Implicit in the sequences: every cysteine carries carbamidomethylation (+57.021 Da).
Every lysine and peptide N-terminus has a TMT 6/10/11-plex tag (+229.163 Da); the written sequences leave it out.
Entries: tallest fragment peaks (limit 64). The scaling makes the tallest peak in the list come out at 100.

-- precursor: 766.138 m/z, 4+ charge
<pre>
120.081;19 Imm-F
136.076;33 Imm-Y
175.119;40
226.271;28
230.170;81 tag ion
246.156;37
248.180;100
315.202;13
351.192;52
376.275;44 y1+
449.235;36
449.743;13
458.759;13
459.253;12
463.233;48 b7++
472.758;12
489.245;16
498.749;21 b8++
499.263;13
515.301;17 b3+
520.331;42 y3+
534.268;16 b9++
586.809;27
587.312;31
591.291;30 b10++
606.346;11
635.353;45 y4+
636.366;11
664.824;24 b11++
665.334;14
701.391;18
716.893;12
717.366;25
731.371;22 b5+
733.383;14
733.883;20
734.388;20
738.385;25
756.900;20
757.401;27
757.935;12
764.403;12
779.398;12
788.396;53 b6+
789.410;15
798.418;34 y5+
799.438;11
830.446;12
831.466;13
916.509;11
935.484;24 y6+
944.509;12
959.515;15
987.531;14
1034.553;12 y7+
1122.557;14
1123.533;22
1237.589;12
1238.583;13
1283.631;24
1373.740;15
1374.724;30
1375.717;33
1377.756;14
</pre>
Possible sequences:
- GIDSEGHAANFVETEQIVHYN(deam)GSK: very high
Modified residues: deamidation on N21 | Elemental formula: C128[13C]8H207N33[15N]2O45 | Intensity explained: 37% | Bonds covered: 14 of 23 | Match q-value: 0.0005 | From protein: Phosphatidylinositol-3-phosphatase SAC1 (SACM1L, Q9NTJ5) | Protein's organism: Homo sapiens | Neutral mass: 3060.523 Da | Order not fixed by the main ion series: G1-D3, S4-E5, V12-I17, G22-S23

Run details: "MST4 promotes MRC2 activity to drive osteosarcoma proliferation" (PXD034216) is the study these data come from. The analysed material came from Homo sapiens. Recorded for this sample: strain: SaOS-2; material: osteosarcoma cells; tmt mix: MST4 overexpression and empty vector control, three replicates each. The proteins underwent trypsin digestion. Instrument and fragmentation method: Orbitrap Fusion, HCD.